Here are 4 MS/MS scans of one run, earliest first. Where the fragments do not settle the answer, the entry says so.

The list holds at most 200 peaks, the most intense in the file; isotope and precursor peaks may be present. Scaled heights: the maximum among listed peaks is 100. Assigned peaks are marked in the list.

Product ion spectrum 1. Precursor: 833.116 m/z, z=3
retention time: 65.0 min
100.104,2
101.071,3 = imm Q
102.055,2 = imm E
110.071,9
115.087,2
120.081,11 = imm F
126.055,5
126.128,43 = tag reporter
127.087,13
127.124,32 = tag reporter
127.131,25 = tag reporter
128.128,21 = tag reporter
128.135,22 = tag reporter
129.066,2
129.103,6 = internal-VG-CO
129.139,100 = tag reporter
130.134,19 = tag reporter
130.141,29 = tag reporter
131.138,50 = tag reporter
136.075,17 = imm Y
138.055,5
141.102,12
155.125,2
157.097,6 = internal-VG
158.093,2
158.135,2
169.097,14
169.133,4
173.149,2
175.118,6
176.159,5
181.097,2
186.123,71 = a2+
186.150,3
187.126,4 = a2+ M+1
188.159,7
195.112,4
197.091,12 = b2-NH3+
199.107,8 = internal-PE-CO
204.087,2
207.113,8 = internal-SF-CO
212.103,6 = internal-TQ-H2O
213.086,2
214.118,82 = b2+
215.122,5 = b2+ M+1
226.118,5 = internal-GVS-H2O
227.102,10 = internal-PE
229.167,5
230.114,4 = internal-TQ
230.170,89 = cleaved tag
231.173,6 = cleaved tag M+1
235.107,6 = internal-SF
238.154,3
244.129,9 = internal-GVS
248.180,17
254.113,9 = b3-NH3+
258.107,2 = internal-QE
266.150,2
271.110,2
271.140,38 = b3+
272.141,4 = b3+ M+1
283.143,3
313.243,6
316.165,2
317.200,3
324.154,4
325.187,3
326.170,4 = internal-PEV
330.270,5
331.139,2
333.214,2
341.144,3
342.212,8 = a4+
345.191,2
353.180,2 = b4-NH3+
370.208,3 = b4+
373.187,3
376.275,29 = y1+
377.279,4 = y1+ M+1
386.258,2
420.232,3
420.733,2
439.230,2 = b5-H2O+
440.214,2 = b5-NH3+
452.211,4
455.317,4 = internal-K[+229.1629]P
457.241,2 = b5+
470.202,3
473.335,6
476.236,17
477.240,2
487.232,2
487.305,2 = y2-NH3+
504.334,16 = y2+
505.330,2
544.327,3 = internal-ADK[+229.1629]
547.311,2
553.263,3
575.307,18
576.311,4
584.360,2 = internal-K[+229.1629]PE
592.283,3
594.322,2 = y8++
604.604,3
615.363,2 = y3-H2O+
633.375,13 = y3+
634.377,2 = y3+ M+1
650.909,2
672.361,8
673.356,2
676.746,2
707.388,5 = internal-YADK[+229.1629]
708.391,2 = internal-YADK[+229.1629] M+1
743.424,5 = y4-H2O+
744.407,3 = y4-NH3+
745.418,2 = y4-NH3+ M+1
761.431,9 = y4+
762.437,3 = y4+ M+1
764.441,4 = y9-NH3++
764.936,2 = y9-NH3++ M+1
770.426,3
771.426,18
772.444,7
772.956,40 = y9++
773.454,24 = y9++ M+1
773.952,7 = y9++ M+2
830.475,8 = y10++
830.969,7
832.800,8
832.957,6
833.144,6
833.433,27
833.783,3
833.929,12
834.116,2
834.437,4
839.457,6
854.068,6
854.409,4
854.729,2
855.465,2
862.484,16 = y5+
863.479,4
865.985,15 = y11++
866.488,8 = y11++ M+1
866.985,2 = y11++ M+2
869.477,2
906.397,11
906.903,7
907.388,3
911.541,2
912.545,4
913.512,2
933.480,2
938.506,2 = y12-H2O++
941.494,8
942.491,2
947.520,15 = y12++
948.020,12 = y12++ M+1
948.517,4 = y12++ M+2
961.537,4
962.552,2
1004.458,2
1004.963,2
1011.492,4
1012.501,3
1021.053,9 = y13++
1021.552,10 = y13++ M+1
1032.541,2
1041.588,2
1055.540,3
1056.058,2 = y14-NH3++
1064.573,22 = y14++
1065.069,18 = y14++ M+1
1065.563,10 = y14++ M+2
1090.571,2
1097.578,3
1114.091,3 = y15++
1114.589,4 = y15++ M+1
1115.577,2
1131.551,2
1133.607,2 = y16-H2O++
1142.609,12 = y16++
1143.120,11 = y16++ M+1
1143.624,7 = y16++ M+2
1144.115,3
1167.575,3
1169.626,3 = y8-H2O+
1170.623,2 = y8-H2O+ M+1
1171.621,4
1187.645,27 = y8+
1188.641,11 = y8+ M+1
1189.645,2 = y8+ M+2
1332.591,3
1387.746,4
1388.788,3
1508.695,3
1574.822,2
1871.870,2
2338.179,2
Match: NVGVSFYADK[+229.1629]PEVTQEQK[+229.1629]
Posterior probability: 0.99
Competing matches: none

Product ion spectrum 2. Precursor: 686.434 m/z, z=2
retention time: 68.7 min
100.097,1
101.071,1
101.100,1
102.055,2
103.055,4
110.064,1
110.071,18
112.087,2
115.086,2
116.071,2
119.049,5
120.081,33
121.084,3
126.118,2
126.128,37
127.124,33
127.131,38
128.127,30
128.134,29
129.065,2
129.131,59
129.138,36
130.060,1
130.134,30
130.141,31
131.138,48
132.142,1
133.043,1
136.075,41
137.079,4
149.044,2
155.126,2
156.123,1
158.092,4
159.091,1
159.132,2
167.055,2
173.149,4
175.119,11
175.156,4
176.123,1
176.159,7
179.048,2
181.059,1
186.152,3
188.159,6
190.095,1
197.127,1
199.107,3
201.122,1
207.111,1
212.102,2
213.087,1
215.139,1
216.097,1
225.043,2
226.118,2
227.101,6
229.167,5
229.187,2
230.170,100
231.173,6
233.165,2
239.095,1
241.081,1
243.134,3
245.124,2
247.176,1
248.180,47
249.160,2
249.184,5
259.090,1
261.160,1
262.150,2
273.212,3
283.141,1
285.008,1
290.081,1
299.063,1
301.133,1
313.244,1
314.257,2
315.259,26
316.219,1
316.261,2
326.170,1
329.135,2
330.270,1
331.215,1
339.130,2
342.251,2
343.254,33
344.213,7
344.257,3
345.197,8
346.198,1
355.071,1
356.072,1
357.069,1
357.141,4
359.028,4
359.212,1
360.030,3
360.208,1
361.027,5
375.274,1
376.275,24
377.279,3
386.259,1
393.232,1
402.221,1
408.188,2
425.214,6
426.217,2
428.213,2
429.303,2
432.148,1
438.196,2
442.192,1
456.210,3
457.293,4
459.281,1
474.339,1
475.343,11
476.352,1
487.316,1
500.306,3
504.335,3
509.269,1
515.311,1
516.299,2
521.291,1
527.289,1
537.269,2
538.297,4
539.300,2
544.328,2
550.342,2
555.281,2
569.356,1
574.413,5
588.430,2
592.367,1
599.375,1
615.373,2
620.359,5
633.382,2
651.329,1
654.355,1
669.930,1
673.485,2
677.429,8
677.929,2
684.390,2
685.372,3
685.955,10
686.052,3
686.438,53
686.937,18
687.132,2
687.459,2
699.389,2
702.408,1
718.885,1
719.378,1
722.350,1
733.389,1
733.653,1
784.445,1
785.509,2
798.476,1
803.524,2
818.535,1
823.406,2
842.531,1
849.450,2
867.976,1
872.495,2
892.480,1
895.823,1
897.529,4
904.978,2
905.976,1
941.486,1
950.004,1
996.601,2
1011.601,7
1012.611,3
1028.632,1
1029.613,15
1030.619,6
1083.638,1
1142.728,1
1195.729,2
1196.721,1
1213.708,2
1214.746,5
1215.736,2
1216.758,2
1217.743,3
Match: not identified

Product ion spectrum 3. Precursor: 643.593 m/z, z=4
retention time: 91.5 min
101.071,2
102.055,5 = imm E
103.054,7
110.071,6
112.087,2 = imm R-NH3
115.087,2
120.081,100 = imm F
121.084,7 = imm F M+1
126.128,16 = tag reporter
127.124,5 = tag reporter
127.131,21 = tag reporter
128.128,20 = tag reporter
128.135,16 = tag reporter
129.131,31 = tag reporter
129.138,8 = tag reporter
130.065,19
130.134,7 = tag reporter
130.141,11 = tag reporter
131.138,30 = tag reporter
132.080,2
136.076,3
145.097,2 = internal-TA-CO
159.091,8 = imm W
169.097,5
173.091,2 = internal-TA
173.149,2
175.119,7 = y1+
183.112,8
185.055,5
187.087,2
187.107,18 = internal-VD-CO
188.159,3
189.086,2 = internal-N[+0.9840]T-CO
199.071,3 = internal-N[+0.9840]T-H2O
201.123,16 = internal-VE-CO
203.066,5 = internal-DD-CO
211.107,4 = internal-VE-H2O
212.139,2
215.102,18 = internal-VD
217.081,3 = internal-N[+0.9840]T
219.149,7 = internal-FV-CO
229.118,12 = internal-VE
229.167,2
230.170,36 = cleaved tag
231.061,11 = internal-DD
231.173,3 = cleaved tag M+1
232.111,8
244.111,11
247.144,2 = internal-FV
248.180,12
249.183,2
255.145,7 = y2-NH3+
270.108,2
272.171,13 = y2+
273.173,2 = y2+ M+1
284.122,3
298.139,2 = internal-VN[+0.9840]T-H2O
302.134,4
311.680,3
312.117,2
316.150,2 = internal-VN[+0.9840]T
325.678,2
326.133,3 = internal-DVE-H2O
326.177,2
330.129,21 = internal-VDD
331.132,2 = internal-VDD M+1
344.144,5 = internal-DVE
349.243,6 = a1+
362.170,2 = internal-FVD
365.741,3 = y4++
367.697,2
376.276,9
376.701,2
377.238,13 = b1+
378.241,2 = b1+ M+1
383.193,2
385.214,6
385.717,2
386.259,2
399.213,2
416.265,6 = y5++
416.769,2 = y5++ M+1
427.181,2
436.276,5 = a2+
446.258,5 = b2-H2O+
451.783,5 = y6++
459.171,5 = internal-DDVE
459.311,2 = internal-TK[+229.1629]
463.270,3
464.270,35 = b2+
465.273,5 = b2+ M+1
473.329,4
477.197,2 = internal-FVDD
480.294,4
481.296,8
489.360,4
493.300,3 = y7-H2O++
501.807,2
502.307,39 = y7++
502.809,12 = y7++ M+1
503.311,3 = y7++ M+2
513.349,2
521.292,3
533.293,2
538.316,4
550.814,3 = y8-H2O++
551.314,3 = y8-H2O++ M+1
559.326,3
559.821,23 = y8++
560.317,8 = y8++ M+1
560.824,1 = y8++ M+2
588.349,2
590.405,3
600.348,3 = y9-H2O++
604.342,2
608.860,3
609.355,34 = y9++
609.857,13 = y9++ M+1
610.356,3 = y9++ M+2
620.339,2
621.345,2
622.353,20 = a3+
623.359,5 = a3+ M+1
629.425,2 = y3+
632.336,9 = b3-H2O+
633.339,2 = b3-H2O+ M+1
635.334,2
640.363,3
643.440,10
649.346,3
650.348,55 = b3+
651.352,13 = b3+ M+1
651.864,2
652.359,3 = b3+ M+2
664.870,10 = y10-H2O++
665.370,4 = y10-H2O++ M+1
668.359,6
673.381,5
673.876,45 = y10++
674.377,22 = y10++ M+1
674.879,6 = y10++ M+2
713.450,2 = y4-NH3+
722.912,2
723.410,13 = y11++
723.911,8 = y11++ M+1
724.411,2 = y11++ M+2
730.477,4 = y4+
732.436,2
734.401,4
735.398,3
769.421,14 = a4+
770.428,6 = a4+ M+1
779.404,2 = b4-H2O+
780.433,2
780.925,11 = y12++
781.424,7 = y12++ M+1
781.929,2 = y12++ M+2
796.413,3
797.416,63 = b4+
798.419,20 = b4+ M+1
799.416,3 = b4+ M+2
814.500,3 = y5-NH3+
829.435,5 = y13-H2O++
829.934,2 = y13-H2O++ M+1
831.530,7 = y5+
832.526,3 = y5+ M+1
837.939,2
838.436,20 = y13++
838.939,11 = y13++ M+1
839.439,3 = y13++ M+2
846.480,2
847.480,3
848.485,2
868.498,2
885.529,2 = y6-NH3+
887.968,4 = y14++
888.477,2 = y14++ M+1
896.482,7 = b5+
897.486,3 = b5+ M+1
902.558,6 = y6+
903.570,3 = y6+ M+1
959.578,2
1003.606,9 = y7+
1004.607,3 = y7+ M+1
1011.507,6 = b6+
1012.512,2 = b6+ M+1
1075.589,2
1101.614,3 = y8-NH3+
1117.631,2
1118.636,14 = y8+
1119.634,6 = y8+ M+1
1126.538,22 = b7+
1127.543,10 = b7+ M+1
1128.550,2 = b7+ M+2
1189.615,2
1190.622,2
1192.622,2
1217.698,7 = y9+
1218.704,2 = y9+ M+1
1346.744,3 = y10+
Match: [+229.1629]-FSWFVDDVEVN[+0.9840]TATTK[+229.1629]PR
Posterior probability: 0.99
Competing matches: none

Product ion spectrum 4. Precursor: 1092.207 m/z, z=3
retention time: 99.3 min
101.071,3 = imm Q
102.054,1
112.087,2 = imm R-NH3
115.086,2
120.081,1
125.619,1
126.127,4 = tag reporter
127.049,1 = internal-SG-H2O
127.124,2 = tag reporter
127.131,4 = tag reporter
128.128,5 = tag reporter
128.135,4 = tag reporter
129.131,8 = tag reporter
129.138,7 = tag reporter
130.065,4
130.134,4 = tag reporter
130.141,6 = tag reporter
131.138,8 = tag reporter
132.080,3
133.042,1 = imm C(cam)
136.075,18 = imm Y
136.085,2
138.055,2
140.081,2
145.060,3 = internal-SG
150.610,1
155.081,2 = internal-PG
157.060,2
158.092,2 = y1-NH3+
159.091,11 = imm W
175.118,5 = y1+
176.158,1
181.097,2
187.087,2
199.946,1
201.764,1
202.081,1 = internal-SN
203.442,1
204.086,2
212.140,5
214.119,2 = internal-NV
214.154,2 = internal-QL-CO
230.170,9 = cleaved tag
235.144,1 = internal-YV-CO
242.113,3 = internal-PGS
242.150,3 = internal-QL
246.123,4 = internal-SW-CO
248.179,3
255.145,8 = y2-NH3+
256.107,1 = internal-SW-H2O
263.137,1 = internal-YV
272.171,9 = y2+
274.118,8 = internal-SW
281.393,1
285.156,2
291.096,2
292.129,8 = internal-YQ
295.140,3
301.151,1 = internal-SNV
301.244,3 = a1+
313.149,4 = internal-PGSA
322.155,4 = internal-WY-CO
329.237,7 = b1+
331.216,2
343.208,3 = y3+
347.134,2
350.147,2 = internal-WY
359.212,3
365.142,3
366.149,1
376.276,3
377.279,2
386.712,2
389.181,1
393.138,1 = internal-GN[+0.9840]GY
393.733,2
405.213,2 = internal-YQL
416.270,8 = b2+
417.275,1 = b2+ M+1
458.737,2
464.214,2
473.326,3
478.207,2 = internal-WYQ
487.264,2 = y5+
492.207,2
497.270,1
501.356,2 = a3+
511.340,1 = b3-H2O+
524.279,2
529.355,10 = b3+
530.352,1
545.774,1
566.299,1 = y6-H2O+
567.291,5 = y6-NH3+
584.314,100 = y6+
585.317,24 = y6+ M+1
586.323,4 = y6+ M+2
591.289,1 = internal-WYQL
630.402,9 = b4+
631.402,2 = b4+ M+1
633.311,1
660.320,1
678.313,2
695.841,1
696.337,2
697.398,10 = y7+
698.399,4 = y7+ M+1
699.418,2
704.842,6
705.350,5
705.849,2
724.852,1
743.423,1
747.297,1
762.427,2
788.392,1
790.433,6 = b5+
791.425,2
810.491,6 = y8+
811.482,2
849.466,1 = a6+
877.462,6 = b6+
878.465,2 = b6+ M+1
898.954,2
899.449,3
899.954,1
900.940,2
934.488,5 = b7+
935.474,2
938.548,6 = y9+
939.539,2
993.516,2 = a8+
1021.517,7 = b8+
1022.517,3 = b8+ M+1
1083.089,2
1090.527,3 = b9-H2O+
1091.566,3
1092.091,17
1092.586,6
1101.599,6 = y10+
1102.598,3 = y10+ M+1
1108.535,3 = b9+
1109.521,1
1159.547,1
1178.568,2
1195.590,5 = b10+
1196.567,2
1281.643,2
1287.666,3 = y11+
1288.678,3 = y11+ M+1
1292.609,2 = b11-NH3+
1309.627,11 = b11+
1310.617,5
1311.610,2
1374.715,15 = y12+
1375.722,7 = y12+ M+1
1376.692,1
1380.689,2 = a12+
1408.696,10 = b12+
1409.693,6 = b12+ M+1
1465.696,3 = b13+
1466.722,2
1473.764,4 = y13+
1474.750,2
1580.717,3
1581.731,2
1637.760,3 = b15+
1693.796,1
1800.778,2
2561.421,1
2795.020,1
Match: [+229.1629]-VSITC[+57.0215]SGSSSNVGN[+0.9840]GYVSWYQLIPGSAPR with an M+1 precursor
Posterior probability: 0.90
Competing matches: none

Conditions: Species sampled: Bos taurus. The study asks how the plasma proteome of dairy cows changes during the transition from late pregnancy to early lactation, and whether it differs between over-conditioned (high body condition score) and normal cows. Plasma from 5 cows per group at days -49, +7 and +21 relative to calving was measured by TMT 10plex quantitative proteomics, with a pooled internal standard in each plex. Enzymatic digestion was performed using trypsin. The instrument in this experiment was Q Exactive Plus.